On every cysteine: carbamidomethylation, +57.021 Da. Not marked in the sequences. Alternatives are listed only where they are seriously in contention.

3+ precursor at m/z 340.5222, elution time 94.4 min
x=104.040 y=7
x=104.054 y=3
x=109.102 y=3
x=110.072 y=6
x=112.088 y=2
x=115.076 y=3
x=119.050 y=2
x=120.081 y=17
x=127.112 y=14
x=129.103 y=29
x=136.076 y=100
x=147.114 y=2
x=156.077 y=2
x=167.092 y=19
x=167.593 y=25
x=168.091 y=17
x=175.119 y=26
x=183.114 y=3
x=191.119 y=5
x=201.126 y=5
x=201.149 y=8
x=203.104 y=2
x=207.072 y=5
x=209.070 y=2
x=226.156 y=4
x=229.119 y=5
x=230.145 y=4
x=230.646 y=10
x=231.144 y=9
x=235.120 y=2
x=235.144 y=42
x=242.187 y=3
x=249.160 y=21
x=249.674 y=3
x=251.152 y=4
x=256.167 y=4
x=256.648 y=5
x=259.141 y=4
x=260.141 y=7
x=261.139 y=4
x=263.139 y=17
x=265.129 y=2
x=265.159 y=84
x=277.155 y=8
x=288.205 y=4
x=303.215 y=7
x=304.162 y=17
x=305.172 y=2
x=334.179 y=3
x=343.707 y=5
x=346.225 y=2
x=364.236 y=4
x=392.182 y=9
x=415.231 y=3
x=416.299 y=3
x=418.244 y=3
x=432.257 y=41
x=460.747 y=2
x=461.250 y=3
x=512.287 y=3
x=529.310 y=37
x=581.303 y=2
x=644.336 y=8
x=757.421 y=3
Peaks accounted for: imm. R-NH3 at 112.09; imm. Y at 136.08; y1 at 175.12; internal LD-CO at 201.13; internal PK at 226.16; internal LD at 229.12; a2 at 235.14; internal YL-CO at 249.16; y4-NH3 2+ at 256.65; b2 at 263.14; y4 2+ at 265.16; internal YL at 277.16; y2 at 304.16; internal YLD at 392.18; y3-NH3 at 415.23; y3 at 432.26; y7 2+ at 460.75; y4-NH3 at 512.29; y4 at 529.31; y5 at 644.34; y6 at 757.42
Assignment: VYLDPKER (prob. 0.99)
Modified residues: none | Molecular formula: C46H74N12O14 | Calculated monoisotopic mass: 1018.5447 Da | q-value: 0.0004

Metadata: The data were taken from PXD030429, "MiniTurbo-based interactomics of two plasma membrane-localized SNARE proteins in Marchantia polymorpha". Derived from Marchantia polymorpha. The peptides result from digestion with trypsin. Fragmentation by HCD; spectra measured on Q Exactive.